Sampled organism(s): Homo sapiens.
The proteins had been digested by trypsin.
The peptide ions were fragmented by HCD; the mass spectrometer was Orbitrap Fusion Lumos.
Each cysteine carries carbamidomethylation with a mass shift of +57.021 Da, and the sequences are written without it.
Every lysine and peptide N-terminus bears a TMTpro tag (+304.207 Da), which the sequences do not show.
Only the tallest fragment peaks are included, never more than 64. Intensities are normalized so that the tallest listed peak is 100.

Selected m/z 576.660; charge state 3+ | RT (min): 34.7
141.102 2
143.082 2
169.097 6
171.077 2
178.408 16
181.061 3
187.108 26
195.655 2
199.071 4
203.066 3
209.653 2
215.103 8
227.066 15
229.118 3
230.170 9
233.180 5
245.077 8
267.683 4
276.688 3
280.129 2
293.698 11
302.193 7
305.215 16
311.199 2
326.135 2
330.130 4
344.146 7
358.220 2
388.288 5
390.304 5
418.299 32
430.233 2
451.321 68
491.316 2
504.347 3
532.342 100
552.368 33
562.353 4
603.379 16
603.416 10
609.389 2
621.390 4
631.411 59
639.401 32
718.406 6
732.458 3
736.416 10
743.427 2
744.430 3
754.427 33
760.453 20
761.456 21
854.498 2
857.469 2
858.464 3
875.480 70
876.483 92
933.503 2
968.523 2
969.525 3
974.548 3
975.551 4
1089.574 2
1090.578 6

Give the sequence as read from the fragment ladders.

The precursor is at m/z 576.660, its charge is 3+, and its neutral mass is 1726.958 Da.

Stepping through the y ions from the C-terminus, beginning from water plus a proton (19.018):
y1 451.321: +432.303 = K(+304.21)
y2 552.368: +101.047 = T
y3 639.401: +87.033 = S
y4 754.427: +115.026 = D
y6 968.523: +214.096 = possibly D + V
Last y ion to whole peptide (MH+): 759.44 = a gap of unknown composition

In the b series, reading runs from the N-terminus and begins at a proton (1.007):
b1 418.299: +417.292 = L/I with the terminal +304.21
b2 532.342: +114.043 = N
b3 631.411: +99.069 = V
b4 760.453: +129.042 = E
b5 875.480: +115.027 = D
b6 974.548: +99.068 = V
b7 1089.574: +115.026 = D
From: last b ion; to: whole peptide (MH+ - H2O); difference: 620.38 = a gap of unknown composition

The peptide matched here is LNVEDVDSTK; its mass is calculated as 1726.960 Da. Telling L from I takes more than these masses.

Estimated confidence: 99%
Matched peaks: 187.11 (internal-DV-CO) | 203.07 (internal-DS) | 215.10 (internal-DV) | 227.07 (internal-ED-H2O) | 229.12 (internal-VE) | 245.08 (internal-ED) | 267.68 (y2-H2O(2+)) | 276.69 (y2(2+)) | 305.22 (cleaved tag) | 311.20 (y3-H2O(2+)) | 326.14 (internal-VED-H2O) | 330.13 (internal-DVD) | 344.15 (internal-VED) | 390.30 (a1) | 418.30 (b1) | 451.32 (y1) | 504.35 (a2) | 532.34 (b2) | 552.37 (y2) | 603.42 (a3) | 621.39 (y3-H2O) | 631.41 (b3) | 639.40 (y3) | 732.46 (a4) | 736.42 (y4-H2O) | 743.43 (b4-NH3) | 754.43 (y4) | 760.45 (b4) | 857.47 (b5-H2O) | 875.48 (b5) | 968.52 (y6) | 974.55 (b6) | 1089.57 (b7)